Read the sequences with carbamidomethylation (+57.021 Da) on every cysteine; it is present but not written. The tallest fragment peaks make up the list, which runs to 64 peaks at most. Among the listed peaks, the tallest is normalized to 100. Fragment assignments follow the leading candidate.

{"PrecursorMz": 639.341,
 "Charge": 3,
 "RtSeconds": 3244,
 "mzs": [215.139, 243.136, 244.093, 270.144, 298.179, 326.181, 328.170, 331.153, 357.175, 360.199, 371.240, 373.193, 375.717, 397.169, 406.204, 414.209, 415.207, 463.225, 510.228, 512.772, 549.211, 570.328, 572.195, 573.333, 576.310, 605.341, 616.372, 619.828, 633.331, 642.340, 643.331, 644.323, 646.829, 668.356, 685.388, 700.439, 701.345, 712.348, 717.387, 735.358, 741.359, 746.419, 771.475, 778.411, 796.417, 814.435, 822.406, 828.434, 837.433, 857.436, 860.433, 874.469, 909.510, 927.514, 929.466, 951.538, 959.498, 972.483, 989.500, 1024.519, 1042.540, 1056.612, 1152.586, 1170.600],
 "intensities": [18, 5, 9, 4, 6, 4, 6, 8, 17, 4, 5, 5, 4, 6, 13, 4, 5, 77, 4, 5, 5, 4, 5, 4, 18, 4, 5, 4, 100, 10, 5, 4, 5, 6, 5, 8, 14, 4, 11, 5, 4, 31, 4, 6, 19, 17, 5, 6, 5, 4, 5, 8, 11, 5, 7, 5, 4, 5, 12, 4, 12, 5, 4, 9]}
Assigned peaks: 406.204: y4, 463.225: y5 +G, 576.310: y6 +L, 633.331: y7 +G, 746.419: y8 +L, 874.469: y9 +Q, 989.500: y10 +D, 243.136: b2 +EI, 701.345: b6, 814.435: b7 +I, 927.514: b8 +L, 1042.540: b9 +D, 1170.600: b10 +Q, 642.340: b11++ +L, 828.434: y16-H2O++, 796.417: b7-H2O, 909.510: b8-H2O, 512.772: b9-H2O++, 1152.586: b10-H2O, 215.139: a2, 244.093: DQ internal, 357.175: DQI internal
Peptide call: EISKDQILDQLGLGGSSR
Reliability: very strong
Monoisotopic mass: 1915.0011 Da | Cleavages seen: 10 of 17 | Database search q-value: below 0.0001 | Neutral mass: 1915.001 Da | Residues whose order the peaks leave open: E1-I2, S3-Q6, G15-R18

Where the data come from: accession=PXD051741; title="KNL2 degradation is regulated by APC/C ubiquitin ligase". Material from Arabidopsis thaliana was analysed. The sample: extract: IgG bead affinity purification, in-gel tryptic digest. For digestion, trypsin was used. The instrument used was maXis.